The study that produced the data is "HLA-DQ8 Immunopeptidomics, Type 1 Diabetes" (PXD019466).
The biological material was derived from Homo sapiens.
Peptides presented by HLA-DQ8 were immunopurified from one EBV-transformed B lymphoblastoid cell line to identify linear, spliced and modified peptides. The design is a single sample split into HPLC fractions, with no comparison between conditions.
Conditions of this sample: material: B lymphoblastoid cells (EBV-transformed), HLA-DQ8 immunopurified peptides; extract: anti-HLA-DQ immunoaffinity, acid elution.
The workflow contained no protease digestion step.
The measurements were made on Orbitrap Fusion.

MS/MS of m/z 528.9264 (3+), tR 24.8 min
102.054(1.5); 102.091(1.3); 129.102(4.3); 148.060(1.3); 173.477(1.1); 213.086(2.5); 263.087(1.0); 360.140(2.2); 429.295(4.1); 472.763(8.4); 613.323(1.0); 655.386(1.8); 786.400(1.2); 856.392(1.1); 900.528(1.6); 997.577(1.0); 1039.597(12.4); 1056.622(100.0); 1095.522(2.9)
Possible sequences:
#1 KHFGEEAGKIQPDE (strong)
Mods: none; Calculated monoisotopic mass: 1583.7580 Da; Matched intensity: 6%; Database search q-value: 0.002; Protein: Disheveled-associated activator of morphogenesis 1 (DAAM1, Q9Y4D1); Measured neutral mass: 1583.757 Da; Order taken from the database: K1-A7, K9-Q11
Fragment ions: {"y1": 148.060, "y2": 263.087, "y3": 360.140, "y7": 786.400, "b8": 856.392, "b11++": 613.323, "Imm-E": 102.054}